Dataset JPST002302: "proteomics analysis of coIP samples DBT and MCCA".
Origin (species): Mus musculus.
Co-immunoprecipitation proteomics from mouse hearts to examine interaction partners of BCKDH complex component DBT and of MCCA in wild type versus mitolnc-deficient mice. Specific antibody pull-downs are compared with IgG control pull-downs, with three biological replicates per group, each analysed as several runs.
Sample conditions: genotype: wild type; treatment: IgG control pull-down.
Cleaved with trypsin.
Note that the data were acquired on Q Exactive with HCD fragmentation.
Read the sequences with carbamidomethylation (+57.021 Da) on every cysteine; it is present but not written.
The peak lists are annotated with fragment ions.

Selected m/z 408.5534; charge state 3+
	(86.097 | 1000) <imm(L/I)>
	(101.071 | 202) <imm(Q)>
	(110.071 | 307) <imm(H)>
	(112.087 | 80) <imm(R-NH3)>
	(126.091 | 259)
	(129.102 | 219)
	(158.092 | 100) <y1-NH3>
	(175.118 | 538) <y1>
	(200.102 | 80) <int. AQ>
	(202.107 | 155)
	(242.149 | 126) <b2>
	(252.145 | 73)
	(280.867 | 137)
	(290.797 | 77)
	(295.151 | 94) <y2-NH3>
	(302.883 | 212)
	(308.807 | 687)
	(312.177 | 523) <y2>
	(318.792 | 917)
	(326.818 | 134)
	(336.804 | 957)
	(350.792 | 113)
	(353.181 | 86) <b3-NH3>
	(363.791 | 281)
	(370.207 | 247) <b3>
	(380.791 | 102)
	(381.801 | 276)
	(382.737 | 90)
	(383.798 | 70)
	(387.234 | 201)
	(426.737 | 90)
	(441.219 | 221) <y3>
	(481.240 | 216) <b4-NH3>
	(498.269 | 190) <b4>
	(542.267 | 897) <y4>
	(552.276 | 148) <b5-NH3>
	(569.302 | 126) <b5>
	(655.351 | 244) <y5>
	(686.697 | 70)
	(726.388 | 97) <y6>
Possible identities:
1. [+42.0106]-KAQQAITEHR 80%